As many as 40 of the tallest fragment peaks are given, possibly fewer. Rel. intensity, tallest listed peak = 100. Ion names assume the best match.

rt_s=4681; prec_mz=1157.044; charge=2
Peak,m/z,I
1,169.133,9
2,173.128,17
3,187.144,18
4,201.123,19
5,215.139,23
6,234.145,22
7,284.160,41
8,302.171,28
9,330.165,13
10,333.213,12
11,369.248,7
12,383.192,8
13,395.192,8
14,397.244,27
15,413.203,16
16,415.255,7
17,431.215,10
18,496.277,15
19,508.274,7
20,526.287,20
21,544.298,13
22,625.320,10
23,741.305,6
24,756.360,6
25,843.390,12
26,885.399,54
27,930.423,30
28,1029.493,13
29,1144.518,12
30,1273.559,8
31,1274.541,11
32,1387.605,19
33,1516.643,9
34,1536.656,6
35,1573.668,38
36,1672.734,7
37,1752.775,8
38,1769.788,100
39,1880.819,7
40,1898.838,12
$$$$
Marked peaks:
173.128: int. LS-CO
187.144: a2+
201.123: int. LS
215.139: b2+
234.145: y2+
284.160: b3-H2O+
302.171: b3+
330.165: int. SIE
333.213: y3+
383.192: int. EPVG
397.244: b4-H2O+
415.255: b4+
496.277: y4+
526.287: b5-H2O+
544.298: b5+
625.320: y5+
756.360: y6+
843.390: y7+
885.399: y16++
930.423: y8+
1029.493: y9+
1144.518: y10+
1273.559: y11+
1387.605: y12+
1516.643: y13+
1573.668: y14+
1672.734: y15+
1752.775: y16-NH3+
1769.788: y16+
1880.819: y17-H2O+
1898.838: y17+
Ranked matches:
1. TLSIEPVGENEDVSSMEYVSK 99%
Modifications: none
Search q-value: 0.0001
Protein: Uncharacterized protein (GL50803_0094463, A8BAA3)
Precursor neutral mass: 2312.073 Da
Order not shown by the fragments: T1-L2, S20-K21

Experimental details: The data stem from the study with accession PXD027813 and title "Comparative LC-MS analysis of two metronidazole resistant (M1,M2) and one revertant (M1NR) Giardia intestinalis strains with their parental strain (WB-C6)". The origin of the sample is Giardia lamblia ATCC 50803. The sample: material: trophozoite cells; medium: TYI-S-33; strain: WB-C6; genotype: parental, metronidazole sensitive. Protein cleavage by trypsin. The mass spectrometer used was Q Exactive Plus, with HCD as the fragmentation method.